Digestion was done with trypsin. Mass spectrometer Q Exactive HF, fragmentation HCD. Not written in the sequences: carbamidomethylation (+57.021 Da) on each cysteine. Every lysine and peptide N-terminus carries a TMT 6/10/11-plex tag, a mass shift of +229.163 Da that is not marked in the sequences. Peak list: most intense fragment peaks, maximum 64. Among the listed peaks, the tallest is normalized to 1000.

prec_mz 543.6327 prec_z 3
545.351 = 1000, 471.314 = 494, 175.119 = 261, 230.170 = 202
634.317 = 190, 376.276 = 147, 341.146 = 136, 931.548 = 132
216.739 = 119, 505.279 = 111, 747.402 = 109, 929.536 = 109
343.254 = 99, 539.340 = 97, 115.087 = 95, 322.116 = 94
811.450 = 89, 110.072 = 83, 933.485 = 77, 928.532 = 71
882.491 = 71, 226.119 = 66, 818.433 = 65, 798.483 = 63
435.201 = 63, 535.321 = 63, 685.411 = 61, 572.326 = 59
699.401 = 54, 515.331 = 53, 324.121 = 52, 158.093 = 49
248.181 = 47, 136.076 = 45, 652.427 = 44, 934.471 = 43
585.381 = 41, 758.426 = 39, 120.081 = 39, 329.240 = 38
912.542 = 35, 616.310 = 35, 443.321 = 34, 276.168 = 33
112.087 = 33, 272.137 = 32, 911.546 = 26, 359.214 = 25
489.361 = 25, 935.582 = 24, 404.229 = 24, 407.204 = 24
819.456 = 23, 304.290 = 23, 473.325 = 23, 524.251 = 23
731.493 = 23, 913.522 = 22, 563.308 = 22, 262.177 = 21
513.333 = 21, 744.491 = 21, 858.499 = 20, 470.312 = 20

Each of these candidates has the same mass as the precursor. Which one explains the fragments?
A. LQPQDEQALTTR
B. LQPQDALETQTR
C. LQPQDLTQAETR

B = LQPQDALETQTR. Matched b and y ions per candidate: 6 for A, 11 for B and 6 for C.

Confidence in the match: 0.99
Peak labels: R-NH3 immonium at 112.087; y1-NH3 at 158.093; y1 at 175.119; tag ion at 230.170; y2 at 276.168; int(PQD) at 341.146; b1 at 343.254; y3 at 404.229; a2 at 443.321; b2 at 471.314; y4 at 505.279; y5-H2O at 616.310; y5 at 634.317; y6 at 747.402; b5 at 811.450; y7 at 818.433; b6 at 882.491